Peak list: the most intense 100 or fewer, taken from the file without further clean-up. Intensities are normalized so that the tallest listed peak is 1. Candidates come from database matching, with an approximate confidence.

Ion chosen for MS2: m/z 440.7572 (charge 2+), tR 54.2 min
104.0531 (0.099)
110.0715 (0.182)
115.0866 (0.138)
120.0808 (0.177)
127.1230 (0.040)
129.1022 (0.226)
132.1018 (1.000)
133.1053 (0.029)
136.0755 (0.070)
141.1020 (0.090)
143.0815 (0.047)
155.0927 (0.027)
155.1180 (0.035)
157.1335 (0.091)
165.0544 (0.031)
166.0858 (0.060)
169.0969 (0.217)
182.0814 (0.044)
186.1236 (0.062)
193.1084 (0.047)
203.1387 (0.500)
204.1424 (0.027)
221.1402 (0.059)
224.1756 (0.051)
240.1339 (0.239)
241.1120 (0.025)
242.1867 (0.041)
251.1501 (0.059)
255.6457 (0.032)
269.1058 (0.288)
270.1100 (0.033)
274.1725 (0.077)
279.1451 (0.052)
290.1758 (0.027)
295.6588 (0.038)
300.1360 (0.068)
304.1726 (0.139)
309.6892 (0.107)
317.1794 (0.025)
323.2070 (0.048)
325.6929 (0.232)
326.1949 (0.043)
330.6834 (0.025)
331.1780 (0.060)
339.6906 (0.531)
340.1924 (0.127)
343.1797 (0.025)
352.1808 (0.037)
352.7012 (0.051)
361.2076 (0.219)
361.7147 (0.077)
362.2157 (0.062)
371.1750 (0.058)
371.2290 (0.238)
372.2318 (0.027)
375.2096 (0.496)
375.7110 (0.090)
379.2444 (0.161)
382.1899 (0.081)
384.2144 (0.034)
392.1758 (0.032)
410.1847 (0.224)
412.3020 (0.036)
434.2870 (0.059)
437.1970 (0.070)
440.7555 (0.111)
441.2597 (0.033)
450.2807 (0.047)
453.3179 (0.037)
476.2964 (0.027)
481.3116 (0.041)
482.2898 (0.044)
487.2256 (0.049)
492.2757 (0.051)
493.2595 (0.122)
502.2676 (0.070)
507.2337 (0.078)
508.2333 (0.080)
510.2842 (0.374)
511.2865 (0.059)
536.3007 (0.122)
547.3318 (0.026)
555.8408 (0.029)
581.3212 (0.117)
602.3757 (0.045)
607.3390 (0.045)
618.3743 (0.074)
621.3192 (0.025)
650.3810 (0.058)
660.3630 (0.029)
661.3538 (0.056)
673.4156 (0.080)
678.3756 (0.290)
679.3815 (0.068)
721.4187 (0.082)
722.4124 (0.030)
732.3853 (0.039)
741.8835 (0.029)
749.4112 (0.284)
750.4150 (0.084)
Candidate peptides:
- KIHMPAAL | 99%
Mods: none | Molecular formula: C40H69N11O9S | Precursor mass error: -0.2 ppm | Matched intensity: 69% | Backbone bonds with an ion: 6 of 7 | Observed mass: 879.500 Da | Order not fixed by the main ion series: K1-I2
Marked peaks: y1 at 132.10; y2 at 203.14; y3 at 274.17; y4 at 371.23; y5 at 502.27; b2 at 242.19; b3 at 379.24; b4 at 510.28; b4²⁺ at 255.65; b5 at 607.34; b5²⁺ at 304.17; b6 at 678.38; b6²⁺ at 339.69; b7 at 749.41; b7²⁺ at 375.21; b2-H2O at 224.18; b4-H2O at 492.28; b4-NH3 at 493.26; b5-NH3²⁺ at 295.66; b6-H2O at 660.36; b6-NH3 at 661.35; b6-H2O²⁺ at 330.68; b6-NH3²⁺ at 331.18; b7-NH3 at 732.39; a4 at 482.29; a6 at 650.38; a7 at 721.42; precursor²⁺ at 440.76; int. AA-CO at 115.09; int. PA-CO at 141.10; int. AA at 143.08; int. PA at 169.10; int. PAA at 240.13; int. HM-CO at 241.11; int. IH at 251.15; int. HM at 269.11; int. MPA at 300.14; int. MPAA at 371.18; int. IHM at 382.19; int. HMPA at 437.20; immonium M at 104.05; immonium H at 110.07; y1 isotope at 133.11; y2 isotope at 204.14; int. HM isotope at 270.11; b6²⁺ isotope at 340.19; y4 isotope at 372.23; b7²⁺ isotope at 375.71; precursor²⁺ isotope at 441.26; b4 isotope at 511.29; b6 isotope at 679.38; b7 isotope at 750.42

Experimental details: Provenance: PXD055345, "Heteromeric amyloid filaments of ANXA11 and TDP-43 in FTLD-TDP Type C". Source species: Homo sapiens. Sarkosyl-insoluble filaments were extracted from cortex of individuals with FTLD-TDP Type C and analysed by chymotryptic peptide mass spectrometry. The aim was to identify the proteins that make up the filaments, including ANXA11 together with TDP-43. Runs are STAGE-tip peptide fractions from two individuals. Sample details: material: prefrontal cortex, sarkosyl-insoluble filament extract; clinical group: FTLD-TDP type C; extract: sarkosyl-insoluble, chymotrypsin digest; fraction: 4. enzyme=chymotrypsin. Note that the data were acquired on Q Exactive Plus with HCD fragmentation.